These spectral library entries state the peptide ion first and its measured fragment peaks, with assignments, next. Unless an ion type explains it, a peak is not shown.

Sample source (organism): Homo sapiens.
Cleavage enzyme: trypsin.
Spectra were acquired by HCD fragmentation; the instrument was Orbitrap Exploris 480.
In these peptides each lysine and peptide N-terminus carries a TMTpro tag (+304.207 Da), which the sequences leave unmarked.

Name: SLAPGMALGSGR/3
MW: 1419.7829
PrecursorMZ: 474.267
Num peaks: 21
112.087 15 imm R-NH3
155.082 59 int(PG)
158.093 24 y1-NH3+
175.119 55 y1+
215.114 10 y2-NH3+
286.121 13 int(PGM)
305.215 57 whole tag
359.168 11 y4-NH3+
376.194 81 y4+
392.246 65 b1+
477.335 19 a2+
487.321 14 b2-H2O+
489.278 42 y5+
505.331 87 b2+
548.373 17 a3+
560.315 61 y6+
576.367 100 b3+
691.356 20 y7+
730.442 57 b5+
748.377 54 y8+
845.428 16 y9+
Confidence in the match: 99%

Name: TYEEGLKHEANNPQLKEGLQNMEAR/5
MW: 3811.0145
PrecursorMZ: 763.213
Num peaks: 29
110.071 100 imm H
136.076 14 imm Y
158.093 9 y1-NH3+
175.119 32 y1+
226.119 28 int(PQ)
246.156 39 y2+
267.109 13 int(HE)
305.215 57 whole tag
406.262 14 b1+
522.964 26 b8+++
565.978 29 b9+++
569.324 18 b2+
589.657 17 b10+++
620.280 12 y5+
627.672 12 b11+++
628.006 17 b11+++ M+1
665.686 26 b12+++
698.368 32 b3+
715.413 80 b7++
740.399 19 y10++
740.900 20 y10++ M+1
748.341 21 y6+
796.940 27 y11++
827.410 22 b4+
884.430 33 b5+
909.498 48 y13++
918.446 53 y8+
997.513 15 b6+
1047.488 34 y9+
Confidence in the match: 99%